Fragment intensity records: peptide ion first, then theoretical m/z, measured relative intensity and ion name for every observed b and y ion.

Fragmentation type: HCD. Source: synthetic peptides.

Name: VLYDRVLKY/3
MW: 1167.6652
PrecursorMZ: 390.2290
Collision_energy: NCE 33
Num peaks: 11
182.081 61 y1
213.160 9 b2
310.176 48 y2
339.719 4 y5^2
397.232 18 y6^2
478.764 22 y7^2
535.306 12 y8^2
647.351 100 b5
678.430 13 y5
793.457 64 y6
956.520 48 y7

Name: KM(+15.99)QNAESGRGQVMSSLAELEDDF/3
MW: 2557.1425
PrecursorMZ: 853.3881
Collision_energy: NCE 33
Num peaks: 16
166.086 100 y1
276.138 7 b2
281.113 52 y2
396.140 8 y3
525.183 7 y4
602.280 16 b11^2
638.267 9 y5
651.815 38 b12^2
717.335 34 b13^2
760.851 14 b14^2
804.367 46 b15^2
805.351 15 b7
860.909 47 b16^2
896.427 60 b17^2
960.949 61 b18^2
1017.491 10 b19^2

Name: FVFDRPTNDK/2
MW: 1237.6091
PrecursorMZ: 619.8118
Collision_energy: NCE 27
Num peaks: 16
147.113 20 y1
247.144 40 b2
262.140 7 y2
365.696 4 y6^2
376.183 5 y3
496.743 31 y8^2
509.239 7 b4
546.278 19 y9^2
574.283 12 y5
665.341 10 b5
730.384 19 y6
845.411 19 y7
977.484 12 b8
992.480 100 y8
1091.548 9 y9
1092.511 33 b9

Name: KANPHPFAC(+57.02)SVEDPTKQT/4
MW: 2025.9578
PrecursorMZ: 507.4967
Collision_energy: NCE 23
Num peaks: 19
120.066 100 y1
287.663 59 y5^2
341.832 5 b9^3
345.177 10 y6^2
370.843 7 b10^3
396.711 6 b7^2
432.230 6 b8^2
459.232 5 y8^2
477.267 9 y4
512.245 26 b9^2
548.294 12 b5
555.761 88 b10^2
574.320 58 y5
605.295 55 b11^2
636.640 10 b17^3
669.817 28 b12^2
689.346 27 y6
727.330 27 b13^2
818.389 23 y7

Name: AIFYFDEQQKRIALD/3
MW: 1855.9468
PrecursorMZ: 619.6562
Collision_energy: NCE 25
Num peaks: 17
134.045 1 y1
185.128 16 b2
247.129 1 y2
332.197 4 b3
486.285 1 y8^2
495.260 1 b4
550.807 2 y9^2
587.351 1 y5
608.320 4 y10^2
681.854 26 y11^2
713.859 2 b11^2
715.446 1 y6
763.386 34 y12^2
770.401 3 b12^2
836.920 100 y13^2
843.505 1 y7
893.462 1 y14^2

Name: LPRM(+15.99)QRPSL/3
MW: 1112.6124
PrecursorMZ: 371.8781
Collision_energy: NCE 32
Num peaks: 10
132.102 9 y1
219.134 5 y2
316.187 14 y3
399.724 1 b6^2
452.245 10 y7^2
472.288 6 y4
491.766 8 b8^2
500.771 100 y8^2
600.346 11 y5
747.382 4 y6

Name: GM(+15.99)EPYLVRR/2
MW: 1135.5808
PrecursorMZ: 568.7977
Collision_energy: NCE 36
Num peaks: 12
175.119 34 y1
205.064 15 b2
331.220 1 y2
334.107 4 b3
402.248 100 y6^2
430.288 5 y3
466.769 11 y7^2
543.373 6 y4
706.436 4 y5
803.489 21 y6
932.531 3 y7
962.476 3 b8

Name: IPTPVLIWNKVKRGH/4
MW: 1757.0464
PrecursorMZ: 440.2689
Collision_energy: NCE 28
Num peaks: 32
156.077 16 y1
211.144 6 b2
213.098 2 y2
280.172 2 y7^3
298.685 1 y5^2
312.192 6 b3
342.198 4 y8^3
362.732 5 y6^2
369.199 3 y3
379.893 9 y9^3
409.245 5 b4
417.588 3 y10^3
419.754 16 y7^2
450.610 1 y11^3
482.961 73 y12^3
497.294 8 y4
508.313 37 b5
512.794 95 y8^2
516.644 18 y13^3
535.000 1 b14^3
548.995 24 y14^3
569.336 66 y9^2
596.363 8 y5
621.397 17 b6
625.878 51 y10^2
675.412 13 y11^2
723.938 100 y12^2
734.481 1 b7
774.462 9 y13^2
838.501 4 y7
1024.580 3 y8
1137.664 1 y9

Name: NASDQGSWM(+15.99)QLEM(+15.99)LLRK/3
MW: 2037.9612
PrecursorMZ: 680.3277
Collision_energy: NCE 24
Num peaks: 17
147.113 4 y1
186.087 31 b2
273.119 5 b3
303.214 2 y2
388.146 2 b4
416.298 1 y3
516.205 2 b5
529.382 1 y4
597.323 2 y9^2
690.362 6 y10^2
733.878 3 y11^2
762.389 35 y12^2
805.460 1 y6
826.418 12 y13^2
883.932 37 y14^2
927.448 100 y15^2
962.966 6 y16^2

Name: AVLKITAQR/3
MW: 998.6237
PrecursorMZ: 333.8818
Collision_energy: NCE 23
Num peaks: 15
171.113 16 b2
175.119 5 y1
187.611 1 y3^2
238.135 1 y4^2
294.677 1 y5^2
303.178 7 y2
358.724 35 y6^2
374.215 14 y3
415.266 73 y7^2
464.801 19 y8^2
475.262 47 y4
525.376 2 b5
588.346 100 y5
626.424 1 b6
716.441 11 y6